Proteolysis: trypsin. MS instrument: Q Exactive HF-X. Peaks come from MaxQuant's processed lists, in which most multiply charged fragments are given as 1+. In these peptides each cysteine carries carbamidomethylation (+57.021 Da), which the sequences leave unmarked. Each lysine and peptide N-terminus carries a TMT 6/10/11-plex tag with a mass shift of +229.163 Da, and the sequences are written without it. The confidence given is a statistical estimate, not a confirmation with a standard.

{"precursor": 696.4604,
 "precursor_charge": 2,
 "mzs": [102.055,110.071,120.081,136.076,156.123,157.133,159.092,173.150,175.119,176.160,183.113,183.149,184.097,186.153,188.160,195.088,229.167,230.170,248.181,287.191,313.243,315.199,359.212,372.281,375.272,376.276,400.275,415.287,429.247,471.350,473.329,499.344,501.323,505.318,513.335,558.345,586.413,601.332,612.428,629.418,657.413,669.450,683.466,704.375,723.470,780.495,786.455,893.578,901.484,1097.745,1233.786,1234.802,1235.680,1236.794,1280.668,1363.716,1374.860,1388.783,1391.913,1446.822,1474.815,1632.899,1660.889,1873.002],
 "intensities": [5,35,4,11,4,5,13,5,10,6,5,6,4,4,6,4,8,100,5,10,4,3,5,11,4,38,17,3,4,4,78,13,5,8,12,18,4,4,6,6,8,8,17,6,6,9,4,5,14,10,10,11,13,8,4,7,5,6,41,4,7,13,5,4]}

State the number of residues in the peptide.
Residue count: 9.

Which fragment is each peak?
tag ion 230.170
parent 1391.913
y1 376.276
imm. H 110.071
b2 400.275
b3 499.344
y2 513.335
a2 372.281
b1 287.191
y5 780.495
b5 669.450
b4 612.428
y4 723.470
y6 893.578
a3 471.350

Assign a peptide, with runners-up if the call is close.
GLVLGPIHK (0.99)